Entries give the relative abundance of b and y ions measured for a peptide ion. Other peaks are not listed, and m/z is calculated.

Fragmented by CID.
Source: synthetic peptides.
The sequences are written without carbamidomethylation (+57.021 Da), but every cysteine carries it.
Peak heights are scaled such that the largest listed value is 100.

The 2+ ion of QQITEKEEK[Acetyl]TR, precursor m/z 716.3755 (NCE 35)
257.124: 8 b2
276.167: 14 y2
352.682: 21 y5²⁺
370.208: 15 b3
416.730: 9 y6²⁺
429.222: 3 b7²⁺
446.272: 37 y3
471.256: 1 b4
481.251: 10 y7²⁺
531.775: 34 y8²⁺
575.315: 59 y4
578.796: 1 b9²⁺
588.317: 40 y9²⁺
600.299: 13 b5
629.320: 2 b10²⁺
652.346: 11 y10²⁺
704.357: 92 y5
728.394: 2 b6
832.452: 100 y6
857.436: 8 b7
961.495: 35 y7
986.479: 8 b8
1062.543: 100 y8
1156.584: 4 b9
1175.627: 59 y9
1257.632: 6 b10
1303.685: 2 y10

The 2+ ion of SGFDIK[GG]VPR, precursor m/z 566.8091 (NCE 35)
175.119: 6 y1
272.172: 57 y2
292.129: 6 b3
307.193: 3 y4²⁺
363.735: 8 y5²⁺
371.240: 44 y3
381.693: 1 b6²⁺
407.156: 28 b4
421.248: 8 y6²⁺
431.227: 3 b7²⁺
479.753: 3 b8²⁺
494.782: 27 y7²⁺
520.240: 40 b5
523.293: 13 y8²⁺
613.378: 100 y4
726.462: 34 y5
762.378: 24 b6
841.489: 31 y6
861.446: 41 b7
958.499: 5 b8
988.557: 2 y7

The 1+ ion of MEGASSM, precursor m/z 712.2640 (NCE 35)
237.090: 9 y2
261.090: 20 b2
318.112: 45 b3
324.122: 12 y3
389.149: 100 b4
395.159: 7 y4
452.181: 67 y5
476.181: 78 b5
563.213: 80 b6
581.224: 27 y6

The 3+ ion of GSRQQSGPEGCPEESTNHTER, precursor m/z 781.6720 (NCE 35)
301.162: 4 b3
304.162: 3 y2
379.183: 1 y6²⁺
405.209: 9 y3
422.699: 6 y7²⁺
429.220: 4 b4
464.218: 3 b9²⁺
487.220: 6 y8²⁺
492.728: 5 b10²⁺
542.268: 13 y4
551.742: 2 y9²⁺
557.279: 15 b5
572.744: 13 b11²⁺
600.268: 100 y10²⁺
621.270: 2 b12²⁺
644.311: 13 b6
656.311: 12 y5
680.283: 10 y11²⁺
685.791: 5 b13²⁺
701.333: 20 b7
708.794: 28 y12²⁺
750.313: 11 b14²⁺
757.359: 13 y6
773.315: 10 y13²⁺
821.842: 9 y14²⁺
844.391: 29 y7
850.352: 8 y15²⁺
893.868: 9 y16²⁺
901.374: 3 b17²⁺
927.428: 28 b9
957.898: 2 y17²⁺
969.903: 8 b18²⁺
973.433: 20 y8
984.449: 12 b10
1020.427: 2 b19²⁺
1021.927: 2 y18²⁺
1084.948: 6 b20²⁺
1102.476: 7 y9
1144.480: 40 b11
1199.529: 62 y10
1359.559: 2 y11
1370.575: 3 b13
1416.581: 3 y12
1499.618: 3 b14

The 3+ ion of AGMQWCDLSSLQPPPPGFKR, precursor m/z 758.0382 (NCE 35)
260.106: 4 b3
303.214: 3 y2
351.208: 15 y6²⁺
388.165: 6 b4
399.735: 13 y7²⁺
448.261: 80 y8²⁺
507.304: 3 y4
512.290: 5 y9²⁺
568.832: 2 y10²⁺
574.244: 17 b5
604.357: 9 y5
612.348: 8 y11²⁺
655.864: 10 y12²⁺
701.409: 18 y6
712.406: 15 y13²⁺
734.275: 13 b6
769.920: 9 y14²⁺
798.462: 12 y7
849.302: 3 b7
849.935: 56 y15²⁺
895.515: 51 y8
942.975: 100 y16²⁺
962.386: 8 b8
1007.004: 42 y17²⁺
1023.573: 7 y9
1049.418: 5 b9
1072.524: 7 y18²⁺
1101.035: 3 y19²⁺
1136.450: 5 b10
1249.534: 3 b11
1377.593: 20 b12

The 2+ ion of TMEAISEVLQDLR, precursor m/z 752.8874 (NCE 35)
233.095: 4 b2
288.203: 20 y2
362.138: 5 b3
403.230: 28 y3
433.175: 17 b4
531.289: 58 y4
536.803: 2 y9²⁺
546.259: 20 b5
633.291: 7 b6
636.843: 9 y11²⁺
644.373: 50 y5
702.364: 2 y12²⁺
743.441: 41 y6
762.334: 4 b7
861.402: 25 b8
872.484: 25 y7
959.516: 100 y8
974.486: 27 b9
1072.600: 20 y9
1102.545: 18 b10
1143.637: 11 y10
1217.572: 9 b11
1272.679: 9 y11
1330.656: 13 b12

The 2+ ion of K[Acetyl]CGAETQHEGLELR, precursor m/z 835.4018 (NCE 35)
288.203: 33 y2
331.143: 13 b2
388.165: 15 b3
417.246: 20 y3
427.230: 2 y7²⁺
459.202: 14 b4
530.330: 9 y4
541.783: 2 y9²⁺
542.230: 3 b9²⁺
570.741: 2 b10²⁺
587.351: 89 y5
588.245: 27 b5
606.304: 2 y10²⁺
641.823: 4 y11²⁺
670.334: 57 y12²⁺
689.292: 7 b6
691.804: 3 b12²⁺
716.394: 71 y6
748.346: 2 b13²⁺
750.349: 35 y13²⁺
817.351: 64 b7
853.453: 100 y7
954.410: 41 b8
981.511: 39 y8
1082.559: 95 y9
1083.452: 83 b9
1140.474: 8 b10
1211.601: 50 y10
1253.558: 30 b11
1282.639: 16 y11
1339.660: 68 y12
1382.600: 50 b12
1495.685: 21 b13
1499.691: 6 y13

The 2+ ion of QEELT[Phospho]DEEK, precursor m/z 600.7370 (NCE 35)
258.108: 14 b2
276.155: 17 y2
387.151: 11 b3
405.198: 16 y3
407.665: 3 y6²⁺
472.186: 17 y7²⁺
500.235: 8 b4
520.225: 40 y4
536.708: 4 y8²⁺
681.249: 6 b5
701.239: 100 y5
796.276: 5 b6
814.323: 27 y6
925.319: 17 b7
943.366: 7 y7
1054.361: 3 b8